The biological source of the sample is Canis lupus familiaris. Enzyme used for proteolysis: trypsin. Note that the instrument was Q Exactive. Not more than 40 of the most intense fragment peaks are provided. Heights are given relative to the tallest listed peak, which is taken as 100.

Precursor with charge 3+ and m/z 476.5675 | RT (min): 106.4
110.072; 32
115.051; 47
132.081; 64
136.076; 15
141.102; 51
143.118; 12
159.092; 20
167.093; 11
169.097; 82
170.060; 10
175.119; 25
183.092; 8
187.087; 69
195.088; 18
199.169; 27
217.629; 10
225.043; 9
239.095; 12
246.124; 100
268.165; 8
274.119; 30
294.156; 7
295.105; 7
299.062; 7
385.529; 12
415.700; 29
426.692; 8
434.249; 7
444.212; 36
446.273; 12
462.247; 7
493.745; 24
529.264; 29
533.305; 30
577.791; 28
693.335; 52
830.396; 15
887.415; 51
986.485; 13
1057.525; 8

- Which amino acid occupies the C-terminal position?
  It is arginine (R).

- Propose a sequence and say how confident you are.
  1. SWPAVGHC(+57.02)SSALR (0.99)

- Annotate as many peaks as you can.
  imm. H (110.07) | internal PA-CO (141.10) | imm. W (159.09) | internal GH-CO (167.09) | internal PA (169.10) | y1 (175.12) | internal GH (195.09) | a2 (246.12) | internal PAV (268.17) | b2 (274.12) | internal VGH (294.16) | y11^3 (385.53) | y7^2 (415.70) | y8^2 (444.21) | y4 (446.27) | internal PAVGH (462.25) | y9^2 (493.75) | y10^2 (529.26) | y5 (533.31) | y11^2 (577.79) | y6 (693.34) | y7 (830.40) | y8 (887.42) | y9 (986.49) | y10 (1057.53)